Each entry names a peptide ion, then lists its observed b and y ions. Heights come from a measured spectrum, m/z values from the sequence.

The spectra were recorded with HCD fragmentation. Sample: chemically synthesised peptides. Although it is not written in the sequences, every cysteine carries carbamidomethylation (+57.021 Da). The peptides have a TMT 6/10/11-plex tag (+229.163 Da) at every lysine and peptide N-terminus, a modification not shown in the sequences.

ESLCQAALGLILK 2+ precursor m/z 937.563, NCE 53
359.213:1.000 [b1]
376.276:0.320 [y1]
446.245:0.840 [b2]
489.360:0.120 [y2]
559.329:0.320 [b3]
602.444:0.030 [y3]
719.360:0.220 [b4]
772.549:0.010 [y5]
847.418:0.220 [b5]
918.455:0.120 [b6]
989.492:0.060 [b7]
1102.576:0.010 [b8]

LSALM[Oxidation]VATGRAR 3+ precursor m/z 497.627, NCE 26
175.119:0.747 [y1]
230.143:0.187 [y4^2+]
246.156:0.147 [y2]
316.185:0.240 [y6^2+]
343.254:0.333 [b1]
365.720:0.400 [y7^2+]
430.286:0.173 [b2]
459.279:0.293 [y4]
501.323:1.000 [b3]
560.326:0.867 [y5]
574.814:0.413 [y11^2+]
623.363:0.347 [b10^2+]
631.363:0.773 [y6]
658.882:0.800 [b11^2+]
730.432:0.320 [y7]
761.443:0.867 [b5]

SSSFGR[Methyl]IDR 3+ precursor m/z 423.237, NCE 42
175.119:1.000 [y1]
290.146:0.120 [y2]
317.202:0.170 [b1]
389.222:0.040 [y6^2+]
403.230:0.270 [y3]
404.234:0.350 [b2]
432.738:0.050 [y7^2+]
433.240:0.060 [b6^2+]
476.254:0.050 [y8^2+]
491.266:0.490 [b3]
547.296:0.100 [b8^2+]
638.335:0.090 [b4]
695.356:0.090 [b5]

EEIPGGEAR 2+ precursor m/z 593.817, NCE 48
175.119:0.560 [y1]
246.156:0.320 [y2]
359.213:0.370 [b1]
375.199:0.010 [y3]
432.220:0.030 [y4]
488.255:1.000 [b2]
586.294:0.270 [y6]
601.339:0.350 [b3]
698.392:0.010 [b4]
699.378:0.110 [y7]
755.414:0.030 [b5]
812.435:0.060 [b6]
828.421:0.050 [y8]
941.478:0.020 [b7]

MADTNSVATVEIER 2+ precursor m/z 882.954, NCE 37
175.119:1.000 [y1]
304.162:0.090 [y2]
361.211:0.590 [b1]
417.246:0.440 [y3]
432.248:0.270 [b2]
546.288:0.110 [y4]
547.275:0.970 [b3]
645.357:0.090 [y5]
648.322:0.150 [b4]
746.404:0.100 [y6]
762.365:0.270 [b5]
817.441:0.190 [y7]
849.397:0.510 [b6]
916.510:0.120 [y8]
948.466:0.240 [b7]
1003.542:0.130 [y9]
1019.503:0.230 [b8]
1117.585:0.110 [y10]
1120.551:0.130 [b9]
1218.632:0.590 [y11]
1219.619:0.410 [b10]
1333.659:0.140 [y12]
1348.662:0.100 [b11]
1404.697:0.250 [y13]
1461.746:0.020 [b12]

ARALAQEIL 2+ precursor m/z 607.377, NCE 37
132.102:0.040 [y1]
245.186:0.050 [y2]
321.218:0.020 [b4^2+]
356.737:0.040 [b5^2+]
420.766:0.170 [b6^2+]
457.308:0.010 [b2]
485.288:1.000 [b7^2+]
541.830:0.260 [b8^2+]
641.430:0.020 [b4]
712.467:0.030 [b5]
840.525:0.050 [b6]
969.568:0.230 [b7]
1082.652:0.010 [b8]

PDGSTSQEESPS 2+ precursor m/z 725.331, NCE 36
203.103:1.000 [y2]
290.135:0.110 [y3]
442.250:0.250 [b2]
586.303:0.170 [b4]
687.351:0.230 [b5]
774.383:0.190 [b6]
902.442:0.270 [b7]
1031.484:0.400 [b8]
1160.527:0.320 [b9]
1247.559:0.270 [b10]